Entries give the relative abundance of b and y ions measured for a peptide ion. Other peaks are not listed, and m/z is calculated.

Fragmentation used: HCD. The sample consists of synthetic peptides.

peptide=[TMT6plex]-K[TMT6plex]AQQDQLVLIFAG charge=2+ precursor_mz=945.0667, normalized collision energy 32
294.145 3 y3
579.338 38 b6(2+)
587.428 2 b1
635.880 76 b7(2+)
685.414 100 b8(2+)
741.956 63 b9(2+)
798.498 11 b10(2+)
872.032 1 b11(2+)
1029.609 2 b5
1157.668 1 b6
1270.752 2 b7
1369.820 2 b8

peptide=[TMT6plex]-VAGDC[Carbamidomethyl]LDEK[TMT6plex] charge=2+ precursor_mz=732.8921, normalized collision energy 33
329.239 59 b1
376.276 41 y1
400.276 33 b2
457.297 10 b3
505.318 100 y2
572.324 71 b4
620.345 21 y3
845.439 13 b6
893.460 54 y5
960.466 87 b7
1008.487 9 y6
1065.508 34 y7
1089.508 22 b8
1136.546 76 y8

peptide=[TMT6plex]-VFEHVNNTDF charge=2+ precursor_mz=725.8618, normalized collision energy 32
166.086 4 y1
281.113 4 y2
329.239 9 b1
382.161 3 y3
421.242 22 b5(2+)
476.307 10 b2
478.264 47 b6(2+)
535.285 44 b7(2+)
585.809 16 b8(2+)
605.350 79 b3
610.247 2 y5
643.322 54 b9(2+)
742.409 100 b4
841.477 48 b5
846.374 1 y7
955.520 14 b6
1069.563 5 b7
1122.485 1 y9

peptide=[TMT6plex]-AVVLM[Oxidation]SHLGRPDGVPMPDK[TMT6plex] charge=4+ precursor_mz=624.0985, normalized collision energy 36
294.681 27 y3(2+)
301.207 4 b1
360.202 3 y4(2+)
376.276 46 y1
400.276 10 b2
408.728 2 y5(2+)
491.303 22 y2
499.344 15 b3
507.952 5 b12(3+)
526.959 11 b13(3+)
548.823 1 b8(2+)
559.982 15 b14(3+)
577.334 1 b9(2+)
588.355 100 y3
592.333 7 b15(3+)
612.428 11 b4
655.384 2 b10(2+)
668.364 2 b17(3+)
699.374 6 y11(2+)
719.396 11 y4
755.916 8 y12(2+)
759.464 5 b5
761.424 8 b12(2+)
789.935 19 b13(2+)
816.449 14 y5
824.446 4 y13(2+)
839.469 36 b14(2+)
846.496 3 b6
867.962 3 y14(2+)
887.995 2 b15(2+)
953.516 3 b16(2+)
972.539 2 y7

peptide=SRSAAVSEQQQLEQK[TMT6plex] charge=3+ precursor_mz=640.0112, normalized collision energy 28
244.140 2 b2
252.671 4 y2(2+)
286.661 1 b6(2+)
317.192 3 y3(2+)
331.172 1 b3
373.734 5 y4(2+)
376.276 56 y1
394.698 5 b8(2+)
402.210 4 b4
437.763 6 y5(2+)
458.728 7 b9(2+)
473.247 9 b5
501.793 4 y6(2+)
504.334 75 y2
522.757 18 b10(2+)
565.822 1 y7(2+)
572.315 58 b6
586.786 27 b11(2+)
630.343 3 y8(2+)
633.377 100 y3
643.328 13 b12(2+)
659.347 14 b7
707.850 3 b13(2+)
746.461 48 y4
788.390 23 b8
874.520 15 y5
916.448 19 b9
1002.578 5 y6
1044.507 10 b10
1172.565 5 b11
1285.650 2 b12

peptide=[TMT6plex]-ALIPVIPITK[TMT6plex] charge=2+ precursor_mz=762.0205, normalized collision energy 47
301.207 100 b1
376.276 16 y1
414.291 98 b2
477.323 23 y2
527.375 35 b3
590.407 4 y3
624.428 2 b4
687.460 35 y4
723.497 5 b5
800.544 4 y5
996.665 2 y7

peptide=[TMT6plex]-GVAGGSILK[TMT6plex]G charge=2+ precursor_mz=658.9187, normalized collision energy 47
287.192 100 b1
386.260 71 b2
433.297 34 y2
457.297 31 b3
514.319 18 b4
546.381 25 y3
571.340 27 b5
658.372 68 b6
746.497 3 y5
771.456 19 b7
803.519 3 y6
860.540 5 y7
884.540 7 b8
931.577 4 y8

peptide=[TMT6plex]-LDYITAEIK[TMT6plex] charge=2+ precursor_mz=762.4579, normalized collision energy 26
343.254 38 b1
376.276 50 y1
458.281 100 b2
489.360 38 y2
618.402 12 y3
621.345 25 b3
689.440 25 y4
734.429 62 b4
790.487 62 y5
835.476 12 b5
903.571 25 y6
906.513 12 b6
1035.556 38 b7
1066.635 62 y7
1148.640 12 b8
1181.661 25 y8

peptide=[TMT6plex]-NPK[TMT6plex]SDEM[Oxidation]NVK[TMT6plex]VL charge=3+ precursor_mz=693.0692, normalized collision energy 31
231.170 2 y2
344.213 28 b1
399.766 7 b3(2+)
443.282 4 b4(2+)
500.795 100 b5(2+)
565.316 21 b6(2+)
588.428 14 y3
638.834 5 b7(2+)
695.855 7 b8(2+)
745.390 7 b9(2+)
801.540 5 y5
867.497 15 y11(2+)
885.556 1 b4
948.575 2 y6
1077.618 8 y7

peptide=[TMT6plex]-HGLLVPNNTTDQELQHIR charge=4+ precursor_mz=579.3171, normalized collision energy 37
175.119 17 y1
212.629 4 b2(2+)
213.135 2 y3(2+)
269.171 18 b3(2+)
288.203 13 y2
325.713 21 b4(2+)
333.706 2 y5(2+)
367.229 8 b1
375.247 1 b5(2+)
424.251 27 b2
425.262 28 y3
462.257 3 y7(2+)
519.770 2 y8(2+)
522.594 5 y13(3+)
537.335 100 b3
553.320 24 y4
570.294 4 y9(2+)
620.818 3 y10(2+)
650.419 92 b4
666.405 21 y5
677.839 4 y11(2+)
734.861 5 y12(2+)
749.487 28 b5
760.407 1 b12(2+)
783.387 15 y13(2+)
795.447 16 y6
889.463 2 y15(2+)
923.506 19 y7
1038.533 15 y8
1139.580 16 y9
1240.628 8 y10
1354.671 6 y11
1468.714 3 y12

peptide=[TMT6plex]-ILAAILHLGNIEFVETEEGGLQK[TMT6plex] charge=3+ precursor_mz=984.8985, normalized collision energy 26
343.254 8 b1
376.276 37 y1
481.323 39 b7(2+)
504.334 37 y2
537.865 39 b8(2+)
566.376 14 b9(2+)
617.418 12 y3
623.398 41 b10(2+)
674.440 24 y4
679.940 69 b11(2+)
711.497 12 b5
731.461 51 y5
744.461 96 b12(2+)
817.995 90 b13(2+)
824.581 33 b6
860.504 41 y6
867.529 100 b14(2+)
932.051 73 b15(2+)
961.640 14 b7
982.575 31 b16(2+)
989.547 27 y7
996.528 10 y16(2+)
1047.096 41 b17(2+)
1065.057 10 y17(2+)
1090.594 47 y8
1111.617 57 b18(2+)
1140.128 31 b19(2+)
1168.639 29 b20(2+)
1219.637 53 y9
1225.181 29 b21(2+)
1289.210 33 b22(2+)
1318.705 22 y10
1465.774 31 y11
1594.816 24 y12
1878.965 6 y15

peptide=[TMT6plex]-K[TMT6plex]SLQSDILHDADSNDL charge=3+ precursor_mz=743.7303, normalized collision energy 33
132.102 4 y1
247.129 5 y2
294.218 4 b1(2+)
337.734 4 b2(2+)
394.276 6 b3(2+)
458.305 9 b4(2+)
501.821 4 b5(2+)
559.335 100 b6(2+)
587.428 5 b1
615.877 77 b7(2+)
672.419 89 b8(2+)
740.948 16 b9(2+)
798.461 20 b10(2+)
833.980 4 b11(2+)
886.354 4 y8
891.494 9 b12(2+)
935.010 5 b13(2+)
1049.544 3 b15(2+)
1117.662 7 b6
1230.746 5 b7
1343.830 7 b8

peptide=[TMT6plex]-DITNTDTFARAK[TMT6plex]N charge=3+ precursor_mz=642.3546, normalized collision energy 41
133.061 3 y1
345.197 100 b1
359.232 3 y4(2+)
394.751 4 y5(2+)
458.281 37 b2
468.285 4 y6(2+)
490.319 23 y2
518.809 100 y7(2+)
559.329 30 b3
561.356 39 y3
626.846 4 y9(2+)
673.372 28 b4
682.854 6 b10(2+)
683.867 7 y10(2+)
717.457 2 y4
734.391 11 y11(2+)
774.419 11 b5
790.933 15 y12(2+)
889.446 54 b6
935.562 3 y6
990.494 10 b7
1036.610 3 y7
1137.562 3 b8
1151.637 3 y8
1208.600 2 b9
1366.728 2 y10